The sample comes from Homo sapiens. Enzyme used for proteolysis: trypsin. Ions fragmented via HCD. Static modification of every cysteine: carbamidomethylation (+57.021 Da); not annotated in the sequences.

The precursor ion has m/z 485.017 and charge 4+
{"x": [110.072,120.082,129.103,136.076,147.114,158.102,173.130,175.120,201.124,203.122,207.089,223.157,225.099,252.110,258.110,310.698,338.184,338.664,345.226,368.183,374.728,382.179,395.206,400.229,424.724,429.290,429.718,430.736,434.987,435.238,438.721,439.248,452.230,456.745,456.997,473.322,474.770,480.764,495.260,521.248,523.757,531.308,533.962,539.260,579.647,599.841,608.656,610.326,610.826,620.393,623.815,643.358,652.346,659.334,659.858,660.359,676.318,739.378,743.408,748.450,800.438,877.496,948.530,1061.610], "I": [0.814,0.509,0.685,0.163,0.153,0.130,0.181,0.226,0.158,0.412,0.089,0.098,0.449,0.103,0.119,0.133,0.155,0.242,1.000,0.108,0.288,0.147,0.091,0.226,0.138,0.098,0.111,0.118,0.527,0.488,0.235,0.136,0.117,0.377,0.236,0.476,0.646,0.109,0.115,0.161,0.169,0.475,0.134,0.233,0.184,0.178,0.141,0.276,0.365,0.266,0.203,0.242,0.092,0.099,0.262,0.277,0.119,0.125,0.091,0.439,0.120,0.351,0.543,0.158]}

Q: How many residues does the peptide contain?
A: Its length is 18 residues.

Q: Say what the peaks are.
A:
- H immonium, 110.072
- F immonium, 120.082
- a2, 173.130
- y1, 175.120
- b2, 201.124
- internal SH-H2O, 207.089
- internal SH, 225.099
- internal HN, 252.110
- internal AEG, 258.110
- y5++, 310.698
- b3, 338.184
- y3, 345.226
- y7++, 374.728
- y11+++, 400.229
- b8-H2O++, 429.718
- y8-NH3++, 430.736
- y16++++, 434.987
- y16++++ isotope, 435.238
- b8++, 438.721
- y8++, 439.248
- b4, 452.230
- y17++++, 456.745
- y17++++ isotope, 456.997
- y4, 473.322
- y9++, 474.770
- parent-NH3++++, 480.764
- b9++, 495.260
- b5-H2O, 521.248
- y10++, 531.308
- y15+++, 533.962
- b5, 539.260
- y16+++, 579.647
- y11++, 599.841
- y17+++, 608.656
- y5, 620.393
- b12++, 623.815
- y12++, 643.358
- b6, 652.346
- b13++, 659.334
- b7, 739.378
- y14++, 743.408
- y7, 748.450
- y15++, 800.438
- y8, 877.496
- y9, 948.530
- y10, 1061.610

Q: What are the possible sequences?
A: LSHNSISHIAEGAFKGLR (firm, 99%)